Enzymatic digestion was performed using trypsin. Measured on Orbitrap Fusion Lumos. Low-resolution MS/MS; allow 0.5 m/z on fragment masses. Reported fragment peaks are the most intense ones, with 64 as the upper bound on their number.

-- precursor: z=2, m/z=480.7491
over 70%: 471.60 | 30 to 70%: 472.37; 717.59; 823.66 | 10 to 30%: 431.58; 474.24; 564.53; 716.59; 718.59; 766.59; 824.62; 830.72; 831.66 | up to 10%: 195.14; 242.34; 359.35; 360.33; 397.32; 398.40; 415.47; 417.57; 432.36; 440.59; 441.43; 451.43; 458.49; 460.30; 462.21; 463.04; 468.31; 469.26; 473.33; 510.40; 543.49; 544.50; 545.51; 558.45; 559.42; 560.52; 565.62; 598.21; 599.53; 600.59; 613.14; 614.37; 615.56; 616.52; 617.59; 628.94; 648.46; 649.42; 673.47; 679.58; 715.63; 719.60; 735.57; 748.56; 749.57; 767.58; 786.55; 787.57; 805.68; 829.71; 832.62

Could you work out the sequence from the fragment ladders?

Taking the precursor at m/z 480.7491 with its charge of 2+, we get a neutral mass of 959.484 Da.

y fragments, read from the C-terminus, starting with one water and one proton (19.018):
y? 451.43: +432.41 = residues not identified by this step
y? 564.53: +113.10 = L/I
y? 679.58: +115.05 = D
y? 766.59: +87.01 = S
y? 823.66: +57.07 = G
Subtract the last y ion from the whole peptide (MH+): 136.83 = H

Stepping through the b ions from the N-terminus, beginning from a proton (1.007):
b2 195.14: +194.13 = possibly G + H, or P + P (order not shown)
b4 397.32: +202.18 = possibly A + M, or C + V, or D + S, or T + T (order not shown)
b5 510.40: +113.08 = L/I
b6 673.47: +163.07 = Y
b7 786.55: +113.08 = L/I
What is left from the last b ion to MH+ less water: 155.93 = R

It matches HGSDLYIR, which is 959.482 Da by calculation. The ladders do not distinguish L from I.

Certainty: 99%
Fragment ions: b2 = 195.14, b4 = 397.32, b4 13C = 398.40, y3 = 451.43, parent-H2O^2 = 471.60, b5 = 510.40, y4 = 564.53, y4 13C = 565.62, b6 = 673.47, y5 = 679.58, y6-H2O = 748.56, y6 = 766.59, y6 13C = 767.58, b7 = 786.55, b7 13C = 787.57, y7 = 823.66, y7 13C = 824.62